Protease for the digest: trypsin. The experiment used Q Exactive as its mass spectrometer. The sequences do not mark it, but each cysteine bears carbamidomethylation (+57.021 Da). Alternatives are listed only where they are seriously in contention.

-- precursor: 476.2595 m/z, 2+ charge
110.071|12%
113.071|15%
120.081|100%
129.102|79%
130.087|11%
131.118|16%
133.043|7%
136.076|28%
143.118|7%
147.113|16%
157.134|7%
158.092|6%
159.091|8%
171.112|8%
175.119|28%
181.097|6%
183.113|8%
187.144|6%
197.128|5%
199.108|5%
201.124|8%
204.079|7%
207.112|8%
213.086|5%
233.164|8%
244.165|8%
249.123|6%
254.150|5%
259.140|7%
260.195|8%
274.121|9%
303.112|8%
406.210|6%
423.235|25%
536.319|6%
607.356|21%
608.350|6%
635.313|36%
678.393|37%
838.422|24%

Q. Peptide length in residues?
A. 8 amino acid residues.

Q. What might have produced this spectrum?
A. ICAALFTR
Reliability: 0.99
Also possible: none close

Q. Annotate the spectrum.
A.
ion	m/z
imm. F	120.081
imm. C(cam)	133.043
y1-NH3	158.092
y1	175.119
int(FT)	249.123
y2-NH3	259.140
b2	274.121
int(CAA)	303.112
y3-NH3	406.210
y3	423.235
y4	536.319
y5	607.356
y6	678.393
y7	838.422

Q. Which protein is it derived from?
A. Exportin-T (los1, Q7RWV9), residues 41 to 48.